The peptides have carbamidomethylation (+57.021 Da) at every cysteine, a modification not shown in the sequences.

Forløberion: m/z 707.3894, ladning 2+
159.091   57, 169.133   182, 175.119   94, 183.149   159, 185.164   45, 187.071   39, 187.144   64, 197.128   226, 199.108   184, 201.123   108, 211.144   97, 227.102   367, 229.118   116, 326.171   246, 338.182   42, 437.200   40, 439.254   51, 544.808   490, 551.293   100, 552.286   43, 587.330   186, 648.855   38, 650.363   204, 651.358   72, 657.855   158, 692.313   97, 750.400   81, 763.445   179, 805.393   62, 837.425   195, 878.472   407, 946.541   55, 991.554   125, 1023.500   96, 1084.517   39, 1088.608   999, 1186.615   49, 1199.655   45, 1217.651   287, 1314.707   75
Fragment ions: y1 +R 175.119, y2 +Y 338.182, y4 +NV 551.293, y5 +V 650.363, y6 +I 763.445, y7 +D 878.472, y8 +I 991.554, y9 +P 1088.608, y9^2 544.808, y10 +E 1217.651, y11 +P 1314.707, y11^2 657.855, b2 +VP 197.128, b3 +E 326.171, y11-18^2 648.855, a2 169.133, int. PI-28 183.149, int. PE-28 199.108, int. ID-28 201.123, int. PI 211.144, int. PE 227.102, int. ID 229.118, int. PIDI 439.254
Ranked matches: {"VPEPIDIVNVYR": "confident, 99%"}
Calculated monoisotopic mass: 1412.7664 Da
Intensity explained: 80%
Observed mass: 1412.764 Da
Specificity: one end was not made by the enzyme

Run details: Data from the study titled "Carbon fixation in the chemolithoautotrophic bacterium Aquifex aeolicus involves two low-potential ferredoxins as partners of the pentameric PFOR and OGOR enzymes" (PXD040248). The sample was taken from Aquifex aeolicus. Conditions of this sample: strain: VF5; material: cells; medium: SME mineral medium with thiosulfate under H2/CO2; time: late exponential phase; extract: total protein extract (5% SDS), S-Trap digestion. The peptides result from digestion with trypsin. Acquisition: HCD on Q Exactive.